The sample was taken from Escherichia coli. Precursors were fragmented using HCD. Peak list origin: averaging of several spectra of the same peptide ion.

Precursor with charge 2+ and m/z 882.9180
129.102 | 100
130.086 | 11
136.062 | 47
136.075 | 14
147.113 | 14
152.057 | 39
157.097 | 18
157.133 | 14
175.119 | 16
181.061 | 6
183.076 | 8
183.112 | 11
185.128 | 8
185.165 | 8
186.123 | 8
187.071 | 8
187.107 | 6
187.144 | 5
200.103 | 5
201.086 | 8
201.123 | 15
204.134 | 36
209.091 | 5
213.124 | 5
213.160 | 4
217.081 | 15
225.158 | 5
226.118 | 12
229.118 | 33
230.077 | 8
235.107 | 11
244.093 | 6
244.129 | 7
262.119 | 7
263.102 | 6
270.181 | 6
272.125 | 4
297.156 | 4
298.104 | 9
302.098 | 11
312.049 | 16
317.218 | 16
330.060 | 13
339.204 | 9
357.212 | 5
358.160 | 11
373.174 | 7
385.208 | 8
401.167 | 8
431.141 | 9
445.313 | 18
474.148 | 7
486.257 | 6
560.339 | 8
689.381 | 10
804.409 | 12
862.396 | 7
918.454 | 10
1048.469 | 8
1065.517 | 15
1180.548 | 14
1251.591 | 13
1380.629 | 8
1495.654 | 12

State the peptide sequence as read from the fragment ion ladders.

The precursor appears at m/z 882.9180 with charge 2+; its neutral mass is 1763.821 Da.

y series from the C-terminal end, starting value H2O + H+ (19.018):
y1 147.113: +128.095 = K
y2 204.134: +57.021 = G
y3 317.218: +113.084 = L/I
y4 445.313: +128.095 = K
y5 560.339: +115.026 = D
y6 689.381: +129.042 = E
y7 804.409: +115.028 = D
y8 918.454: +114.045 = N
y9 1065.517: +147.063 = F
y10 1180.548: +115.031 = D
y11 1251.591: +71.043 = A
y12 1380.629: +129.038 = E
y13 1495.654: +115.025 = D
Difference between MH+ and the last y ion: 269.17 = possibly L/I + R

b series, N-terminal end first, starting from the mass of a proton (1.007):
b(n) 157.097: +156.090 = possibly R, or G + V
b(n) 270.181: +113.084 = L/I
b(n) 385.208: +115.027 = D

Combined: <156.090>LDEADFNDEDKLGK. These steps give only the mass of each gap. Each L may be isoleucine.

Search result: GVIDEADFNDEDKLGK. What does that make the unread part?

- GV: calculated 156.090, observed 156.090
Peptide mass: 1763.821 Da (calculated).

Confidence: near certain
Identified fragments:
m/z 129.10: a2
m/z 130.09: y1-17
m/z 147.11: y1
m/z 157.10: b2
m/z 183.08: int. EA-18
m/z 185.17: int. VI-28
m/z 186.12: y2-18
m/z 187.07: int. AD
m/z 187.11: y2-17
m/z 201.09: int. EA
m/z 201.12: int. ID-28
m/z 204.13: y2
m/z 213.16: int. VI
m/z 229.12: int. ID
m/z 230.08: int. ND
m/z 235.11: int. DF-28
m/z 244.13: int. DK
m/z 262.12: int. FN
m/z 263.10: int. DF
m/z 270.18: b3
m/z 317.22: y3
m/z 357.21: a4
m/z 358.16: int. IDE
m/z 373.17: int. EDK
m/z 385.21: b4
m/z 431.14: int. DEAD
m/z 445.31: y4
m/z 474.15: int. NDED
m/z 486.26: int. EDKL
m/z 560.34: y5
m/z 689.38: y6
m/z 804.41: y7
m/z 918.45: y8
m/z 1065.52: y9
m/z 1180.55: y10
m/z 1251.59: y11
m/z 1380.63: y12
m/z 1495.65: y13